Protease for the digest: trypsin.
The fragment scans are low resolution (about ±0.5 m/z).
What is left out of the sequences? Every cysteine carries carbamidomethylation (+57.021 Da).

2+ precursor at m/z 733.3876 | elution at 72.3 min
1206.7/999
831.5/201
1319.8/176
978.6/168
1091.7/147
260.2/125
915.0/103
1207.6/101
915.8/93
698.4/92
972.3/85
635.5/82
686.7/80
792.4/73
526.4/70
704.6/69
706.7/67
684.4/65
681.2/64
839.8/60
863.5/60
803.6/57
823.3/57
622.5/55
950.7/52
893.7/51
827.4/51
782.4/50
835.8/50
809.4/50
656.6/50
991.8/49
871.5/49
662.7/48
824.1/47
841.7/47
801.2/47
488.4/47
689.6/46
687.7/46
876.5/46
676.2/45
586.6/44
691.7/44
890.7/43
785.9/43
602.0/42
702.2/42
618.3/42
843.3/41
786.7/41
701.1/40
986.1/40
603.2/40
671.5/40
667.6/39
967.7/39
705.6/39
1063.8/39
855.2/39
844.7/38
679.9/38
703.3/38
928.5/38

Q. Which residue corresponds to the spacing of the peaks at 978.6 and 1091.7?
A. For a gap of 113.1, the match is leucine or isoleucine (L/I), with residue mass 113.1.

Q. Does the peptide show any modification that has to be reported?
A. Reportable modification: yes; cyclisation to pyroglutamate on the N-terminus.

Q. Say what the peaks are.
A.
y2: 260.2
y4: 488.4
y5: 635.5
y8 2+: 526.4
b6: 684.4
b7: 831.5
b8: 978.6
b9: 1091.7
b10: 1206.7
b11: 1319.8
b10 13C: 1207.6

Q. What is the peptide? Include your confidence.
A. (-17.03)-QTSDRLFFLDLK
Match confidence: almost certain, 99%
Other candidates: n/a

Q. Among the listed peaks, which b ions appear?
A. b6, b7, b8, b9, b10 and b11.

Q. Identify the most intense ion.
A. Peak m/z 1206.7 -> b10: the first 10 residues (QTSDRLFFLD), charge 1+.

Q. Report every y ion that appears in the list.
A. y2, y4, y5 and y8.

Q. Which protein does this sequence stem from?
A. Long-chain fatty acid transport protein 1 (Slc27a1, Q60714, Mus musculus), residues 613 to 624; the same sequence is also encoded elsewhere (other genes: 1).